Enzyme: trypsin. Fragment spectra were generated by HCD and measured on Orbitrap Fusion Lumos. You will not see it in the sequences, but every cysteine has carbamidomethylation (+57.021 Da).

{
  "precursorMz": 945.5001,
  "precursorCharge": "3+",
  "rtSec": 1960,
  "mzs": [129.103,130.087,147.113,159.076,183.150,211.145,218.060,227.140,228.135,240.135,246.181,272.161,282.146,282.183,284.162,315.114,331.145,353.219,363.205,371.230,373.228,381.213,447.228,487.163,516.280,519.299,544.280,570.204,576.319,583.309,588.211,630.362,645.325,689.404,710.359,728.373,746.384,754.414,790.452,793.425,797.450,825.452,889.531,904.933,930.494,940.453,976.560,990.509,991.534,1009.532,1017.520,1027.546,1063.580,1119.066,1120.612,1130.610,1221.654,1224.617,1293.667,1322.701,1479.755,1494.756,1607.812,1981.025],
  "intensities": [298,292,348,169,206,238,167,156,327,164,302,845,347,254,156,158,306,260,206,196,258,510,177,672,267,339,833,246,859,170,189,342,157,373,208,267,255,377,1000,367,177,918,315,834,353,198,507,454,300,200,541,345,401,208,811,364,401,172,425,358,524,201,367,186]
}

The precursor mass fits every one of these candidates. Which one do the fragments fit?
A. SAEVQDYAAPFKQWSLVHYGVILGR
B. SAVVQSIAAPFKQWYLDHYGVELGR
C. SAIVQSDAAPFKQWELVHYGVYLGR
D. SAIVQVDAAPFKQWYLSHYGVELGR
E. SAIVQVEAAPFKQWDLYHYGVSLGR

SAIVQVDAAPFKQWYLSHYGVELGR, candidate D.

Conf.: 99%
Ions assigned: 272.161 -> b3, 1017.520 -> y9, 1479.755 -> y12, 990.509 -> y16²⁺, 1293.667 -> y11, 793.425 -> y7, 1607.812 -> y13, 1130.610 -> y10, 930.494 -> y8, 630.362 -> y6, 353.219 -> b4-H2O, 373.228 -> int. PFK, 1119.066 -> y19²⁺, 371.230 -> b4, 159.076 -> b2, 240.135 -> int. AAP
Another precursor seems to contribute: TTPPSVYPLAPGCGDTTGSSVTLGCLVK, charge 3, m/z 945.80; its peaks: 147.113 -> y1, 246.181 -> y2, 519.299 -> y4, 576.319 -> y5, 583.309 -> b6, 689.404 -> y6, 790.452 -> y7, 976.560 -> y9, 1027.546 -> b10, 1120.612 -> y11, 1221.654 -> y12, 1322.701 -> y13, 1494.756 -> y15